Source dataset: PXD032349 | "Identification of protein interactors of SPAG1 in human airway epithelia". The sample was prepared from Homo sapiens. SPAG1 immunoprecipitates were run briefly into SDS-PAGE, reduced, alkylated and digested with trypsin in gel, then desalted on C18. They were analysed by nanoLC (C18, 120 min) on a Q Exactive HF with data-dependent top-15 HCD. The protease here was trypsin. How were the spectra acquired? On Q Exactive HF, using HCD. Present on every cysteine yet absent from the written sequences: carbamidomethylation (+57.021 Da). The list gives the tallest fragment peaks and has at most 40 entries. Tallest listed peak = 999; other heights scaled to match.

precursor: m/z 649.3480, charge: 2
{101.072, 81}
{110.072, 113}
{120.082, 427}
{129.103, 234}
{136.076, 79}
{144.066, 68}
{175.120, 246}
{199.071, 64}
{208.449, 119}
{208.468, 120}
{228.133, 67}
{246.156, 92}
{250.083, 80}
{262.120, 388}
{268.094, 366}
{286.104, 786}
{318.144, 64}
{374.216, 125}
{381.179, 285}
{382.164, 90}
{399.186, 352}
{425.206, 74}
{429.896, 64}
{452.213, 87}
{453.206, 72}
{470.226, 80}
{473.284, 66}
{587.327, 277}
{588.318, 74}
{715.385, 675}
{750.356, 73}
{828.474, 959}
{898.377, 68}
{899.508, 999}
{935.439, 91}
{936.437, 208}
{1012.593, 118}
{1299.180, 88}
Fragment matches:
175.120  y1
246.156  y2
374.216  y3
473.284  y4
587.327  y5
715.385  y6
828.474  y7
899.508  y8
1012.593  y9
286.104  b2
399.186  b3
470.226  b4
268.094  b2-H2O
381.179  b3-H2O
382.164  b3-NH3
452.213  b4-H2O
144.066  a1
228.133  internal NL
101.072  Imm-Q
Interpretation: [Acetyl]-ENLALQNVQAR
Confidence: 0.60
Alternatives: n/a
Observed mass: 1296.681 Da